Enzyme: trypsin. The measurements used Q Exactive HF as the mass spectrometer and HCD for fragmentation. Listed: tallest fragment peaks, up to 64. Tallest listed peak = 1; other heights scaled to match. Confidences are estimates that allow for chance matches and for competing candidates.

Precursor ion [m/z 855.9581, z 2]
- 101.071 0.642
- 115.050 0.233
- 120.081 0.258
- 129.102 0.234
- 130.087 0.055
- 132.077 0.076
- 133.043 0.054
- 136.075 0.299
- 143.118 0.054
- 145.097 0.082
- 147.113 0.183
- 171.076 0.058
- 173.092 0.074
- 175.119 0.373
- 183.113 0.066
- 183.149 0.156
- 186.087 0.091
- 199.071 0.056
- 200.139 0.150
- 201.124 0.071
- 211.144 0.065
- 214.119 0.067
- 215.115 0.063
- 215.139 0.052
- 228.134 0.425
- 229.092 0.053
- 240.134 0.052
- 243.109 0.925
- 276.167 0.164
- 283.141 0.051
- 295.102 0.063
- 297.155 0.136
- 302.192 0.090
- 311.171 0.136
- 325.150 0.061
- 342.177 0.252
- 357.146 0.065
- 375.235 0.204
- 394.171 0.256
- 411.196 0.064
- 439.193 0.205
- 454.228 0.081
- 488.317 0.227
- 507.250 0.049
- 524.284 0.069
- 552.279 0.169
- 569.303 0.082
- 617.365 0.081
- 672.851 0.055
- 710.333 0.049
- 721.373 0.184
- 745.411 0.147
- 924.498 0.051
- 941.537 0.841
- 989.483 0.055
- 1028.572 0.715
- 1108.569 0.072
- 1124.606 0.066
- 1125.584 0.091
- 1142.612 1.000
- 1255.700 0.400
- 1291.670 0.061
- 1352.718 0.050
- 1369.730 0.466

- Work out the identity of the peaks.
  y1+ +R	175.12
y2+ +T	276.17
y3+ +V	375.24
y4+ +I	488.32
y5+ +E	617.37
y8+ +PVQ	941.54
y9+ +S	1028.57
y10+ +N	1142.61
y11+ +L	1255.70
y12+ +N	1369.73
b2+ +GG	115.05
b3+ +Q	243.11
b4+ +V	342.18
b6+ +NL	569.30
y10-H2O+	1124.61
y10-NH3+	1125.58
y12-NH3+	1352.72
b4-NH3+	325.15
b5-NH3+	439.19
b6-NH3+	552.28
a3+	215.12
int VT-H2O	183.11
int GQ	186.09
int QV-CO	200.14
int VT	201.12
int VN	214.12
int QV	228.13
int PVQE	454.23
imm. Q	101.07

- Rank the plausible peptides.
  GGQVNLNSPVQEIVTR
Confidence: almost certain, 99%
Could also be: none close

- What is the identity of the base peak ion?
  The m/z 1142.612 peak is y10+, meaning the last 10 residues (NSPVQEIVTR), charge 1+.